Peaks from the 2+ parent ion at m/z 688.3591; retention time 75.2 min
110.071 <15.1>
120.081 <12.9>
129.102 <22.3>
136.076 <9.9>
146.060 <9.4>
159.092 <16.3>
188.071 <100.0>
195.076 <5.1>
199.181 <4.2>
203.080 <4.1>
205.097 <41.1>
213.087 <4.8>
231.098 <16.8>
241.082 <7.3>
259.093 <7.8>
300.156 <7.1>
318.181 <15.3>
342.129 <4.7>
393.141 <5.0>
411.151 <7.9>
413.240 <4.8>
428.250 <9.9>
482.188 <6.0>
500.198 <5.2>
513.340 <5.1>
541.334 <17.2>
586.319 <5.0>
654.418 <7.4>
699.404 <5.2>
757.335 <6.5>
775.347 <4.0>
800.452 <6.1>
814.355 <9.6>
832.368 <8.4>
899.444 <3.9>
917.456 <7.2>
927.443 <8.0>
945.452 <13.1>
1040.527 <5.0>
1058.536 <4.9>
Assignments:
- 205.097: y1+ +W
- 318.181: y2+ +L
- 259.093: b2+ +EE
- 775.347: b7+
- 832.368: b8+ +G
- 945.452: b9+ +L
- 1058.536: b10+ +L
- 586.319: b11++ +L
- 241.082: b2-H2O+
- 342.129: b3-H2O+
- 500.198: b5-H2O+
- 757.335: b7-H2O+
- 814.355: b8-H2O+
- 927.443: b9-H2O+
- 1040.527: b10-H2O+
- 231.098: a2+
- 917.456: a9+
- 300.156: EGL internal
- 413.240: EGLL internal
- 428.250: KEGL internal
- 159.092: imm W
Peptide: EETSAKEGLLLW (near certain, 99%)
Modifications: none
Chemical formula: C62H98N14O21
Precursor error: +0.4 ppm
Matched intensity: 45%
Cleavages seen: 6 of 11
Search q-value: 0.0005
Residues the ladder does not order: T3-E7

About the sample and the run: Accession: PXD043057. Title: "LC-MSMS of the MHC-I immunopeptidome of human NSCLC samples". Sample origin: Homo sapiens. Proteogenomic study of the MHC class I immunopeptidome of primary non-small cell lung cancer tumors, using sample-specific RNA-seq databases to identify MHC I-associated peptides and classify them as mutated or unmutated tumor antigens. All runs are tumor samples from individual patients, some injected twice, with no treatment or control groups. Enzyme field: none; sample not digested. Measurements were performed with orbitrap as the instrument.